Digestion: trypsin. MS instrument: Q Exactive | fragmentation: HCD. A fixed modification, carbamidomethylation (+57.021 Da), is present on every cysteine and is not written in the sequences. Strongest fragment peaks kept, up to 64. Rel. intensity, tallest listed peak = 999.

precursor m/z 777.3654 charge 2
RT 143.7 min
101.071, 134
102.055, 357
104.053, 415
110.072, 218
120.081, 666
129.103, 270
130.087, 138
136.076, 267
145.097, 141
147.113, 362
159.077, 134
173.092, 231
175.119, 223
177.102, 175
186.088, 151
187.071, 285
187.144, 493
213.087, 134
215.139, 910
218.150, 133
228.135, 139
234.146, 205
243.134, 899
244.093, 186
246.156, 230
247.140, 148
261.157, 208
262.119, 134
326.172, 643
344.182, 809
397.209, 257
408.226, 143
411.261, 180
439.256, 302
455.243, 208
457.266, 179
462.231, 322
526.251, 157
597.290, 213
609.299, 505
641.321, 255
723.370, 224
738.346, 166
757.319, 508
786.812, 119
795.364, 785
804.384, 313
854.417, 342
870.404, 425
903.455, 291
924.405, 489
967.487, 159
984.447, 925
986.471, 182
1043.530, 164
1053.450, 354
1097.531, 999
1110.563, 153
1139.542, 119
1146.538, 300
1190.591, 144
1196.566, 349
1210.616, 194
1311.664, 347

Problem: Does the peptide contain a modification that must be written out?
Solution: No.

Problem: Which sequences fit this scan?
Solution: ATGQGGDLMSDLFNK (confident)

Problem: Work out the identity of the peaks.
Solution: 120.081 F immonium | 104.053 M immonium | 147.113 y1 | 1196.566 y11 | 854.417 y7 | 129.103 y1-H2O | 173.092 b2 | 723.370 y6 | 261.157 y2 | 967.487 y8 | 408.226 y3 | 145.097 a2 | 130.087 y1-NH3 | 101.071 Q immonium | 1139.542 y10
Probably co-isolated: AFVHWYVGEGMEEGEFSEAR, charge 3, m/z 777.34; its peaks: 175.119 y1 | 246.156 y2 | 455.243 b4 | 462.231 y4 | 609.299 y5 | 641.321 b5 | 738.346 y6 | 795.364 y7 | 804.384 b6 | 903.455 b7 | 924.405 y8 | 1053.450 y9 | 1146.538 b10